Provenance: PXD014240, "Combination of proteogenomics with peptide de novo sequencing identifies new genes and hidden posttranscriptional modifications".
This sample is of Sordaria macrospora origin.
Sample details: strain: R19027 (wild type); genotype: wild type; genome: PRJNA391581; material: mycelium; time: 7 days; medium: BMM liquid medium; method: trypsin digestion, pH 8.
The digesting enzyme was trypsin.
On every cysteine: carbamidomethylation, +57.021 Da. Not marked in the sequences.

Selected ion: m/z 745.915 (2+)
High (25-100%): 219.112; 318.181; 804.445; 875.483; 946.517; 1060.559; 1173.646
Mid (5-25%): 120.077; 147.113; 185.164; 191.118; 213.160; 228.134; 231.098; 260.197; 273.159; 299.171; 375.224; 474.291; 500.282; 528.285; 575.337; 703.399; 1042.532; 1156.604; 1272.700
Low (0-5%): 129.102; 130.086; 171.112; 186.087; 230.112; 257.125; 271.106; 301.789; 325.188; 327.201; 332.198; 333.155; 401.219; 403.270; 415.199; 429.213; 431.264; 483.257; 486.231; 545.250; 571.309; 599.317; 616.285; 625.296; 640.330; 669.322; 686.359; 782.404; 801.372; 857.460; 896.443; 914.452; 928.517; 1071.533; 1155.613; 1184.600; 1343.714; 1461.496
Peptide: FAVLNAATQTVDIK - 99%
Monoisotopic mass: 1489.8140 Da; Intensity explained: 80%; Backbone bonds with an ion: 12 of 13; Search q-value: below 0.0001; Source protein: Coatomer subunit alpha (SMACR_03535, A0A8S8ZZB5); Residues: 436-449; Organism: Sordaria macrospora; Stretches of unproven order: F1-A2
Interpreted peaks:
ion	m/z
y1	147.113
y2	260.197
y3	375.224
y4	474.291
y5	575.337
y6	703.399
y7	804.445
y8	875.483
y9	946.517
y10	1060.559
y11	1173.646
b2	219.112
b3	318.181
b4	431.264
y1-H2O	129.102
y1-NH3	130.086
y9-H2O	928.517
b5-NH3	528.285
b6-NH3	599.317
a2	191.118
a4	403.270
internal-AV	171.112
internal-VL-CO	185.164
internal-NA	186.087
internal-VL	213.160
internal-LN	228.134
internal-TQ	230.112
internal-NAA	257.125
internal-LNA	299.171
internal-VLN	327.201